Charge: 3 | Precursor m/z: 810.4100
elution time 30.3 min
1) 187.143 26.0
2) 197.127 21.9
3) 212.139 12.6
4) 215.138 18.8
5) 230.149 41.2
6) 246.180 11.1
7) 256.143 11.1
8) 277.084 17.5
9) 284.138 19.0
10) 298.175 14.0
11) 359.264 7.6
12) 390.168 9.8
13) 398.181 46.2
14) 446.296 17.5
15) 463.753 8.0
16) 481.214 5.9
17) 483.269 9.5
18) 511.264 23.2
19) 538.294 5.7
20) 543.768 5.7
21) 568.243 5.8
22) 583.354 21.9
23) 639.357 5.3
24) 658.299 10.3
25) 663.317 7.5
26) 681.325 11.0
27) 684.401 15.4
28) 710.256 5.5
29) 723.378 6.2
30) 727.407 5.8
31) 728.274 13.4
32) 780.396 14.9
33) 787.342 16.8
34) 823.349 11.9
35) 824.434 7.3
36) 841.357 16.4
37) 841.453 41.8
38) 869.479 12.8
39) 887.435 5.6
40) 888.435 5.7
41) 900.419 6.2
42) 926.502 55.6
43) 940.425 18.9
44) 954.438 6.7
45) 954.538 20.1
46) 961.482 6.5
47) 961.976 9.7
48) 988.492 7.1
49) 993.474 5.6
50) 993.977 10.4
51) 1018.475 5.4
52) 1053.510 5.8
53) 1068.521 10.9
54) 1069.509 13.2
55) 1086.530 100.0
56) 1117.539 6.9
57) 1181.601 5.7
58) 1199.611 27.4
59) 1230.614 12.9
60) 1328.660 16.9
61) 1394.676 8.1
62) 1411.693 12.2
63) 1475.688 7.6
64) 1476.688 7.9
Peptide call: ITTKPWNIM[Oxidation]EIC[Carbamidomethyl]GGQTHSLVK
Confidence: 99%
Other contenders: none in contention
Matched intensity: 80% | Cleavages seen: 15 of 20 | Species: Flavobacterium johnsoniae | Residues the ladder does not order: I1-T2, T3-K4, P5-W6, G14-Q15, V20-K21
Peak identities: 246.180 y2, 359.264 y3, 446.296 y4, 583.354 y5, 684.401 y6, 869.479 y8, 926.502 y9, 463.753 y9^2, 1086.530 y10, 543.768 y10^2, 1199.611 y11, 1328.660 y12, 1475.688 y13, 993.474 y17^2, 215.138 b2, 727.407 b6, 841.453 b7, 954.538 b8, 1230.614 b10, 1068.521 y10-H2O, 1069.509 y10-NH3, 1181.601 y11-H2O, 1411.693 y13-CH4SO, 961.482 y17-CH4SO^2, 197.127 b2-H2O, 298.175 b3-H2O, 824.434 b7-NH3, 187.143 a2, 212.139 TK-H2O internal, 230.149 TK internal, 256.143 PW-CO internal, 277.084 M[Oxidation]E internal, 284.138 PW internal, 390.168 IM[Oxidation]E internal, 398.181 PWN internal, 511.264 PWNI internal, 658.299 PWNIM[Oxidation] internal, 787.342 PWNIM[Oxidation]E internal, 961.976 y17-CH4SO^2 M+1, 993.977 y17^2 M+1, 1476.688 y13 M+1

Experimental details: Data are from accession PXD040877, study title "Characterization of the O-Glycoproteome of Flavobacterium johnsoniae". Organism: Flavobacterium johnsoniae UW101. Experimental condition: strain: UW101; material: soluble fraction; extract: SDS-PAGE gel bands, trypsin digest. Digested with trypsin. Measured on Orbitrap Fusion Lumos.